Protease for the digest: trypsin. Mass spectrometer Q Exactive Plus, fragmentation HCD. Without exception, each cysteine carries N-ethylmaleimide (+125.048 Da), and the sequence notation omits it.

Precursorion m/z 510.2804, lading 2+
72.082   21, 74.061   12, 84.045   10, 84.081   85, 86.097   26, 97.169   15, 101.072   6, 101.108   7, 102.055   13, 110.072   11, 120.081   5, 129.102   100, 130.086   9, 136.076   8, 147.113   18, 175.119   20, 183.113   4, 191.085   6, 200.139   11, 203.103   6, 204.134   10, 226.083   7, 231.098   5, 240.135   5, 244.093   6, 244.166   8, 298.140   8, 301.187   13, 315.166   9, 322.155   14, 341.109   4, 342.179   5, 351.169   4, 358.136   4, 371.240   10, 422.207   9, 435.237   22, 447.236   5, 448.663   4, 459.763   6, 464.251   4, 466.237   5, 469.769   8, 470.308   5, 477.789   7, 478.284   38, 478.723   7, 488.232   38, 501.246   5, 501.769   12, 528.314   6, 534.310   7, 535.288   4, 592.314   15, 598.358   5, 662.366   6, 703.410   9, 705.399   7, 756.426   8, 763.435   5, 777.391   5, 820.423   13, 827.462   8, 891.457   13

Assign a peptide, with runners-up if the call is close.
KADIGIAM(ox)GK - very high

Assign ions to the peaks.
{"84.081": "immonium K-17", "86.097": "immonium L/I", "101.108": "a1", "129.102": "y1-18", "130.086": "y1-17", "147.113": "y1", "183.113": "b2-17", "200.139": "b2", "204.134": "y2", "298.140": "b3-17", "315.166": "b3", "351.169": "y3", "422.207": "y4", "478.284": "precursor-64^2+", "501.769": "precursor-17^2+", "528.314": "y6-64", "535.288": "y5", "592.314": "y6", "598.358": "b6", "705.399": "y7", "756.426": "y8-64", "820.423": "y8", "827.462": "y9-64", "891.457": "y9"}

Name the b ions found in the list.
b2, b3 and b6.

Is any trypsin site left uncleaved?
1, C-terminal to K1.

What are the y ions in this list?
y1, y2, y3, y4, y5, y6, y7, y8 and y9.